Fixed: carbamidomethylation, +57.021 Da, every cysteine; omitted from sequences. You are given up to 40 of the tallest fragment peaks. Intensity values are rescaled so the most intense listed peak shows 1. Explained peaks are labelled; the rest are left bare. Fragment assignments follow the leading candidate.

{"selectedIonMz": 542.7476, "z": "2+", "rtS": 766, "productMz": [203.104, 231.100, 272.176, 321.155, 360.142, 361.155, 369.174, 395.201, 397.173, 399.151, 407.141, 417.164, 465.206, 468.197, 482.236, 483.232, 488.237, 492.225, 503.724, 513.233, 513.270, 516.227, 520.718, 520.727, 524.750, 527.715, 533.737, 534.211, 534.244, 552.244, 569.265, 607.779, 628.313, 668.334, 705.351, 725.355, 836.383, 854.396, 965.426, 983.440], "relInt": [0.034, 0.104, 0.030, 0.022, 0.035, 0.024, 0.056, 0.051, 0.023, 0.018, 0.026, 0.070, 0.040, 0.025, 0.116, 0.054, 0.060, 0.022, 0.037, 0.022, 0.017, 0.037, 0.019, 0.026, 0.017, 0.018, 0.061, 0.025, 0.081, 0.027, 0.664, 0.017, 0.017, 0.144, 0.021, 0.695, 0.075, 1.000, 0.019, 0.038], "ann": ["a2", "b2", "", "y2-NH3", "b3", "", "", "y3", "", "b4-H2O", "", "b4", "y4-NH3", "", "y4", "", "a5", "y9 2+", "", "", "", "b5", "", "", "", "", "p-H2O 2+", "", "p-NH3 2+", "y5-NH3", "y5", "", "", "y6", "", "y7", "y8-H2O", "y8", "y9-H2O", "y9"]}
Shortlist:
1. TEEGVSSGYR (99%)
PTMs: none | Theoretical neutral mass: 1083.4833 Da | Error: -2.4 ppm | Explained intensity: 88% | Bonds covered: 7 of 9 | Source protein: Glutamate--tRNA ligase (gltX, A0ABY0LFA9) | Neutral mass: 1083.481 Da

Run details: organism=Flavobacterium sp. F52. Protein digestion was performed with trypsin. The instrument used was Orbitrap Fusion.